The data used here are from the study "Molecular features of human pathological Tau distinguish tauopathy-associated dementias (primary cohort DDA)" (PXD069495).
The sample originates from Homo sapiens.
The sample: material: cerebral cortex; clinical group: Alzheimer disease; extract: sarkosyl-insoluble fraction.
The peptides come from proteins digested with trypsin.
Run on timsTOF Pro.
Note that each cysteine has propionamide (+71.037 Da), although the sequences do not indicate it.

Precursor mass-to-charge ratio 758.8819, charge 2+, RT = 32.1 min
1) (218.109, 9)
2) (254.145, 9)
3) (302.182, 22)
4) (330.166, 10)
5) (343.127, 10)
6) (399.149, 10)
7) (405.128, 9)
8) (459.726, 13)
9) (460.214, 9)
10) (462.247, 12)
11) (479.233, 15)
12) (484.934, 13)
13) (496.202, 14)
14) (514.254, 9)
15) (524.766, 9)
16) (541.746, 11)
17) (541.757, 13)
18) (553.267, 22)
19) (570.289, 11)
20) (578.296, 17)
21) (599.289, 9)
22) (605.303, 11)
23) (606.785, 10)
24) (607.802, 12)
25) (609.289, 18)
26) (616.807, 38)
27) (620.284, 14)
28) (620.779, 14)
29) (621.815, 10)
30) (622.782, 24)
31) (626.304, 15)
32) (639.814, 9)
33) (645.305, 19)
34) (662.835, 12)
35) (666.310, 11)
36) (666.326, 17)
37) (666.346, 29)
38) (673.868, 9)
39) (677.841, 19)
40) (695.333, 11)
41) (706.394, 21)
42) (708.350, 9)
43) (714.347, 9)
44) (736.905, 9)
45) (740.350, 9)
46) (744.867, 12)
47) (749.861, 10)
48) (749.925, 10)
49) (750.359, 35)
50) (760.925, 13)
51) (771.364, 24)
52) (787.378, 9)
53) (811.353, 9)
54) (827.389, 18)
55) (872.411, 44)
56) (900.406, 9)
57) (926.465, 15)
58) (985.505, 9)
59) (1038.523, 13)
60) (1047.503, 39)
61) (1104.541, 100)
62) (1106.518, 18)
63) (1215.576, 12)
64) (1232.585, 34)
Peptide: GQVQGPEDKVNSMK (very high, 99%)
Formula: C62H105N19O23S | Calculated monoisotopic mass: 1515.7351 Da | Precursor error: +9.3 ppm | Cleavages seen: 7 of 13
Annotated peaks:
y(10) 1104.541
y(9) 1047.503
y(11) 2+ 616.807
p-NH3 2+ 750.359
y(11) 1232.585
y(6) 706.394
y(5) 578.296
y(12) 2+ 666.326
y(4) 479.233
b(10) 1038.523
y(11)-H2O 2+ 607.802
y(11)-NH3 1215.576
GPED internal 399.149
p-H2O 2+ 749.861
b(8) 811.353